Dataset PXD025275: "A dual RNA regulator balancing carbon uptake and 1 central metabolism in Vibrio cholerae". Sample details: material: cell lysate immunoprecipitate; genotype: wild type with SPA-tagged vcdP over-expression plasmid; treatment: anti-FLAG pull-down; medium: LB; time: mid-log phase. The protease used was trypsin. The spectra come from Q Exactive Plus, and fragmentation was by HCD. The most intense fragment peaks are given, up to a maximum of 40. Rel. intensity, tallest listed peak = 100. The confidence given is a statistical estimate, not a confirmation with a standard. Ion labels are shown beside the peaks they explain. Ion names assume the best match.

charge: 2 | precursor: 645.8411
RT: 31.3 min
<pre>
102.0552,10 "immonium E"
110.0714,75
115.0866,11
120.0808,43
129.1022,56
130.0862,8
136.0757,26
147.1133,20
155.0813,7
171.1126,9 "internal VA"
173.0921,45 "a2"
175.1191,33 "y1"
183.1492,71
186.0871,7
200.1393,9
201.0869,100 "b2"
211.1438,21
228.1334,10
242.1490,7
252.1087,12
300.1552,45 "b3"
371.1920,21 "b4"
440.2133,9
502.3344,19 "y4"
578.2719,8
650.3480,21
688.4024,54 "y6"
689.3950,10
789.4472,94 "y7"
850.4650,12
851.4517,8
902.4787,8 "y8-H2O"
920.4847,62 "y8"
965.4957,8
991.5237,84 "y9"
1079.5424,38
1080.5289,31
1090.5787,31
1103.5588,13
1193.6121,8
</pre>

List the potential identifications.
AEVAMTGEITLR (prob. 0.99)

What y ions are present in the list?
y1, y4, y6, y7, y8 and y9.

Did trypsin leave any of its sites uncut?
Zero missed sites.

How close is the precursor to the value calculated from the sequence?
Calc. m/z 645.8397, error +2.1 ppm.